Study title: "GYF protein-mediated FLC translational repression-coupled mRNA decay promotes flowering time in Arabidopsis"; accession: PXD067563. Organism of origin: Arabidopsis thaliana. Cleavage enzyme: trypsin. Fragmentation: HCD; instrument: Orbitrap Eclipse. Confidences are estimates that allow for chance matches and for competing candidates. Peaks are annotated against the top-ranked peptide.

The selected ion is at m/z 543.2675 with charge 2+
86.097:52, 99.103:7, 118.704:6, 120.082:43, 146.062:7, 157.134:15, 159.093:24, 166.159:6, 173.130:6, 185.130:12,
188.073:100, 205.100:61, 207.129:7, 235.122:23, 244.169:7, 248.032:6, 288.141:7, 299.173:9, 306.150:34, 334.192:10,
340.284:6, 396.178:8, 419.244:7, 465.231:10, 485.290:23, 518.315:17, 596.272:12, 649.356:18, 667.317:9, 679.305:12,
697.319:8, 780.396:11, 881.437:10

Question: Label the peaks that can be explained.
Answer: 205.10 = y1, 306.15 = y2, 185.13 = b2, 419.24 = b4, 518.32 = b5, 649.36 = b6, 780.40 = b7, 881.44 = b8, 288.14 = y2-H2O, 157.13 = a2, 235.12 = internal PH, 334.19 = internal PHV, 465.23 = internal PHVM, 596.27 = internal PHVMM, 697.32 = internal PHVMMT, 86.10 = imm. L/I, 159.09 = imm. W

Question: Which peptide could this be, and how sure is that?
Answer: IAPHVMMTW (0.99)

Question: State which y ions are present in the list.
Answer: y1 and y2.

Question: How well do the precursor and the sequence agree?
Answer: The calculated m/z is 543.2672, so the error is +0.6 ppm.

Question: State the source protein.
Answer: Mitochondrial dicarboxylate/tricarboxylate transporter DTC (DTC, Q9C5M0), residues 275 to 283 (other genes whose proteins hold it: 2).